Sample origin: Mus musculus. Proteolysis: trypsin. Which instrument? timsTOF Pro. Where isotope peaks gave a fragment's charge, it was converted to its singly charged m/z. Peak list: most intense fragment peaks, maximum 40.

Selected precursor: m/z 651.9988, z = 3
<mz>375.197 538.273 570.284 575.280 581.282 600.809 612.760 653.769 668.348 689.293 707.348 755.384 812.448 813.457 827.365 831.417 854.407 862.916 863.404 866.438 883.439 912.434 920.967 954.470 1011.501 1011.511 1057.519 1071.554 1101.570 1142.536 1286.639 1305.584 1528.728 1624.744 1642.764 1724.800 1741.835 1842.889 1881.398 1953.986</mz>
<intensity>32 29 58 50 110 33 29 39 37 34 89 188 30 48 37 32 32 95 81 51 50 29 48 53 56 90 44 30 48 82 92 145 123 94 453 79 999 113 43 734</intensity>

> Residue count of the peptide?
Residue count: 17.

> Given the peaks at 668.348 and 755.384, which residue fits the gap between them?
That is a gap of 87.036, so it matches serine (S) (residue mass 87.032).

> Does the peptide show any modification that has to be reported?
Yes. The peptide carries the following: hydroxyisobutyrylation on K7.

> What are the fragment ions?
- 668.348: y(5)
- 755.384: y(6)
- 883.439: y(7)
- 954.470: y(8)
- 1011.501: y(9)
- 1142.536: y(10)
- 707.348: y(12)++
- 1528.728: y(13)
- 1642.764: y(14)
- 1741.835: y(15)
- 920.967: y(16)++
- 812.448: b(7)
- 1071.554: b(10)
- 1286.639: b(12)
- 1624.744: y(14)-H2O
- 1724.800: y(15)-NH3
- 862.916: y(15)-NH3++
- 912.434: y(16)-NH3++
- 581.282: b(6)-NH3
- 1953.986: prec

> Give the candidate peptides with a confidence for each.
LVVNDGK(+86.04)MGAQSVYHLH (0.90)